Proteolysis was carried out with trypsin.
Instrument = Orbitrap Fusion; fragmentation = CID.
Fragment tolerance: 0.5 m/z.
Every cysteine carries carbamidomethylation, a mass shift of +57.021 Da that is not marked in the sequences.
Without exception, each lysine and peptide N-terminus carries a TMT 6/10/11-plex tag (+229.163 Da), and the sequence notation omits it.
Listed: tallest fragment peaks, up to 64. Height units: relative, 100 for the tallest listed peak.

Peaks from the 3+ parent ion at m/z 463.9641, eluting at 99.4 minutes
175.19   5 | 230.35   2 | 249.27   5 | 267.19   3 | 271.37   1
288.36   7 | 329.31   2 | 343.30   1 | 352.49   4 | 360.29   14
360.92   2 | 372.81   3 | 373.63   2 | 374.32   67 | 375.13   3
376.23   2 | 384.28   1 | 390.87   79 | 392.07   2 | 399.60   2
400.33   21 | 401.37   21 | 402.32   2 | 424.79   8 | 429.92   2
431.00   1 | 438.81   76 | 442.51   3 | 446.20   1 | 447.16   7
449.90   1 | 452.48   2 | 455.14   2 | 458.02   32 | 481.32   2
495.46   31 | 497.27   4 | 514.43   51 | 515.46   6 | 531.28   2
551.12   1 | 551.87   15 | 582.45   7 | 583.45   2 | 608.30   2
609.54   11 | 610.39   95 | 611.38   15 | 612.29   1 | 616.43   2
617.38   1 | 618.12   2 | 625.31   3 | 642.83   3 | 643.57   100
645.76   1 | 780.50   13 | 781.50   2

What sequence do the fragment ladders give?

The neutral mass calculated from the precursor m/z 463.9641 and charge 3+ is 1388.870 Da.

y-ion ladder, read starting at the C-terminus, from H2O plus a proton (19.018):
y1 175.19: +156.17 = R
y2 288.36: +113.17 = L/I
y3 401.37: +113.01 = L/I
y4 514.43: +113.06 = L/I
y5 643.57: +129.14 = E
y6 780.50: +136.93 = H
Last y ion to whole peptide (MH+): 609.38 = residues left unassigned

b series from the N-terminal end, starting value H+ (1.007):
b1 329.31: +328.30 = V with the terminal +229.16
b2 400.33: +71.02 = A
b4 610.39: +210.06 = a gap (could be L/I + P, in either order)

Combined: VA<210.06>HELLLR. These steps give only the mass of each gap. Read L as L or I.

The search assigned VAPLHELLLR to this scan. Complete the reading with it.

210.06 Da is PL, whose residues add up to 210.137.
Total: 1388.871 Da calculated, 1388.870 Da from the precursor.

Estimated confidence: very high
Peak assignments: 175.19 is y1 +R | 288.36 is y2 +L | 401.37 is y3 +L | 514.43 is y4 +L | 643.57 is y5 +E | 780.50 is y6 +H | 390.87 is y6++ | 531.28 is y9++ +APL | 329.31 is b1 +V | 400.33 is b2 +A | 610.39 is b4 +PL | 374.32 is b5++ +H | 438.81 is b6++ +E | 495.46 is b7++ +L | 551.87 is b8++ +L | 582.45 is a4 | 458.02 is p-H2O+++ | 402.32 is y3 iso1 | 515.46 is y4 iso1 | 611.38 is b4 iso1 | 781.50 is y6 iso1